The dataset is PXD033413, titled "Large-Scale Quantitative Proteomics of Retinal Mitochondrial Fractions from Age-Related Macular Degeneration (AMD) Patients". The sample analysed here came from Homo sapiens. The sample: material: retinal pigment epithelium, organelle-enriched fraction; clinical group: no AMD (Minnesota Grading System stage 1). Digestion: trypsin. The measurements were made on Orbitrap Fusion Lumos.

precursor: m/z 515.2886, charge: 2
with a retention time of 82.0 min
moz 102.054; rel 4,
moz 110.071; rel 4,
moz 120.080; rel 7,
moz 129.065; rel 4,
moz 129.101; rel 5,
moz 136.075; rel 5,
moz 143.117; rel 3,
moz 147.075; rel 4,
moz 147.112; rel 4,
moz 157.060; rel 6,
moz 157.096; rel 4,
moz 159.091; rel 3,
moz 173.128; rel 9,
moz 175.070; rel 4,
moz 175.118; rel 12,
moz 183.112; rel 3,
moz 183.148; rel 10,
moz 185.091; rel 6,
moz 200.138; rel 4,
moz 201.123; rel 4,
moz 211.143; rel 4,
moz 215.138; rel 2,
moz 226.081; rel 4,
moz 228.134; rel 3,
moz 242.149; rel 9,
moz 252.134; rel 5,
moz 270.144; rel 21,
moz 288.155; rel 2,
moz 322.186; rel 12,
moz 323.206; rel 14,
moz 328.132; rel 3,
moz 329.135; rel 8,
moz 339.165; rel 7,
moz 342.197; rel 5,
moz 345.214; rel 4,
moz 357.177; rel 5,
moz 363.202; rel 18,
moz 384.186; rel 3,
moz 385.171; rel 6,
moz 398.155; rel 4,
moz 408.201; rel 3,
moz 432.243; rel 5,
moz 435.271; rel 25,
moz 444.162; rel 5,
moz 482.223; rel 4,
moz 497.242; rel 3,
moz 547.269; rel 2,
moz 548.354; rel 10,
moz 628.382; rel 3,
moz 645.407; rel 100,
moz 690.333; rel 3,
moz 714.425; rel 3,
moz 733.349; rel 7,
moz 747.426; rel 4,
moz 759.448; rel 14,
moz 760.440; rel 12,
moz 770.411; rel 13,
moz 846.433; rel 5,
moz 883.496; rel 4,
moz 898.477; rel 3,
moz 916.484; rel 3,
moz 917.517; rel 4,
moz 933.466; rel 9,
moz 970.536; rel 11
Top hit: SSLN[Ammonia-loss]PILFR
Match confidence: likely, 75%
Competing matches: something else - long shot, 25%
Observed mass: 1028.563 Da
What each peak is: 120.080 is imm(F); 147.075 is a2; 157.060 is b2-18; 173.128 is int. SL-28; 175.070 is b2; 175.118 is y1; 183.112 is int. SL-18; 183.148 is int. PI-28; 201.123 is int. SL; 211.143 is int. PI; 270.144 is b3-18; 288.155 is b3; 322.186 is y2; 323.206 is y5(2+); 357.177 is a4; 363.202 is y6-17(2+); 385.171 is b4; 435.271 is y3; 482.223 is b5; 548.354 is y4; 628.382 is y5-17; 645.407 is y5